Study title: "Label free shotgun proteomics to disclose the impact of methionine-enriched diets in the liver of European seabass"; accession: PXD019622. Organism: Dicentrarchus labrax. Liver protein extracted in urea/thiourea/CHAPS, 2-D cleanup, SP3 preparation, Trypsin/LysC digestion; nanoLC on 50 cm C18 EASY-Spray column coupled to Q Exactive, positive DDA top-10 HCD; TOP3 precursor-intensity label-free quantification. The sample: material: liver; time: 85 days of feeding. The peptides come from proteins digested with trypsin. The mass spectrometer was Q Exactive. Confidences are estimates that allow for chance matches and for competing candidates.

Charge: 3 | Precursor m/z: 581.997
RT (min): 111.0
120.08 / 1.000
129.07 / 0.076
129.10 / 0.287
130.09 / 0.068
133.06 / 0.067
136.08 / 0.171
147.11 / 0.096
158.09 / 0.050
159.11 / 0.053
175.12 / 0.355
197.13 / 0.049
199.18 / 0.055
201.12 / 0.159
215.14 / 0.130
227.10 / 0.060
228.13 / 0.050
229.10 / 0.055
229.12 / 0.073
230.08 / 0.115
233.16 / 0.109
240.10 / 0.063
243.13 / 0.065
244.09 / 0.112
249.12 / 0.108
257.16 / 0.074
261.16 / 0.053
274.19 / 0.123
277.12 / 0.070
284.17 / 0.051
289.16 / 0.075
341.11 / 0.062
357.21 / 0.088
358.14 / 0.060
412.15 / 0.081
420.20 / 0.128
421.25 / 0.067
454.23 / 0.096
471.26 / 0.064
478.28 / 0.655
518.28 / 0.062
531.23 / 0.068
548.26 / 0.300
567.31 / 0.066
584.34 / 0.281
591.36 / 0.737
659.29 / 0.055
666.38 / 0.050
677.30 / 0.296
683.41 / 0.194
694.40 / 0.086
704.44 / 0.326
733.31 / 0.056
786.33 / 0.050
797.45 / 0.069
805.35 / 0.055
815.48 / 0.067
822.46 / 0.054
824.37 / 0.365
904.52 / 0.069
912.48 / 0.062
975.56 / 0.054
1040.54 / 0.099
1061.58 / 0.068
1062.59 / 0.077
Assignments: 175.12 (y1 +R); 274.19 (y2 +V); 421.25 (y3 +F); 478.28 (y4 +G); 591.36 (y5 +L); 704.44 (y6 +L); 1061.58 (y9 +NDQ); 357.21 (b3 +KDL); 471.26 (b4 +N); 584.34 (b5 +L); 683.41 (b6 +V); 797.45 (b7 +N); 912.48 (b8 +D); 1040.54 (b9 +Q); 158.09 (y1-NH3); 257.16 (y2-NH3); 815.48 (y7-NH3); 227.10 (b2-NH3); 454.23 (b4-NH3); 567.31 (b5-NH3); 666.38 (b6-NH3); 201.12 (DL-CO internal); 228.13 (LN internal); 229.12 (DL internal); 230.08 (ND internal); 244.09 (DQ internal); 358.14 (NDQ internal); 120.08 (F immonium); 1062.59 (y9 M+1)
Call: KDLNLVNDQLLGFVR, near certain
Modifications: none | Calculated mass: 1742.9679 Da | Share of listed intensity explained: 60% | Bonds covered: 12 of 14 | Protein match: PDS5 cohesin associated factor A (pds5a, A0A8C4ITN1) | Observed mass: 1742.969 Da